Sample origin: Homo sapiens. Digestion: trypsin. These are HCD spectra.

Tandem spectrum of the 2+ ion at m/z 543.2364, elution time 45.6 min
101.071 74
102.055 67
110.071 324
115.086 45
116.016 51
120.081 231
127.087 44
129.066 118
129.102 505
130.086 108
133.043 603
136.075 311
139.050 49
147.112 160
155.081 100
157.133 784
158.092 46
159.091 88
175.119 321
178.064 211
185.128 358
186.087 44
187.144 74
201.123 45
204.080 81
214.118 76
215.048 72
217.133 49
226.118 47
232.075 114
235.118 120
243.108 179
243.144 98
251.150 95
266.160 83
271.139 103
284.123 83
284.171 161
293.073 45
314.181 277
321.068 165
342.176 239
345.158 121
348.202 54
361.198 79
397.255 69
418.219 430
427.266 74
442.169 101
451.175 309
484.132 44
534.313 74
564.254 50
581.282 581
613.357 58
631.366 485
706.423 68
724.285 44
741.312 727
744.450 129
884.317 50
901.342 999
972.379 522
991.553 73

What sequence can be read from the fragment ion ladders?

The precursor ion at m/z 543.2364 carries charge 2+, so its neutral mass is 1084.458 Da.

y fragments, read from the C-terminus, starting with one water and one proton (19.018):
y1 175.119: +156.101 = R
y2 361.198: +186.079 = W
y3 418.219: +57.021 = G
y4 581.282: +163.063 = Y
y5 741.312: +160.030 = C(+57.02)
y6 901.342: +160.030 = C(+57.02)
y7 972.379: +71.037 = A
Remaining mass between the last y ion and MH+: 113.09 = L/I

b ladder (N-terminus first), start = proton (1.007):
b2 185.128: +184.121 = a gap that may be A + L/I (this step gives no order)
b3 345.158: +160.030 = C(+57.02)

LAC[+57.0215]C[+57.0215]YGWR is the matched peptide, and its calculated mass is 1084.458 Da. Note that the steps do not separate L from I.

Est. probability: 99%
What each peak is:
immonium C(cam)	133.043
immonium Y	136.075
a2	157.133
y1-NH3	158.092
immonium W	159.091
y1	175.119
b2	185.128
AC[+57.0215]-CO internal	204.080
AC[+57.0215] internal	232.075
C[+57.0215]C[+57.0215]-CO internal	293.073
C[+57.0215]C[+57.0215] internal	321.068
b3	345.158
y2	361.198
y3	418.219
y6++	451.175
C[+57.0215]C[+57.0215]Y internal	484.132
y4-NH3	564.254
y4	581.282
y5-NH3	724.285
y5	741.312
y6-NH3	884.317
y6	901.342
y7	972.379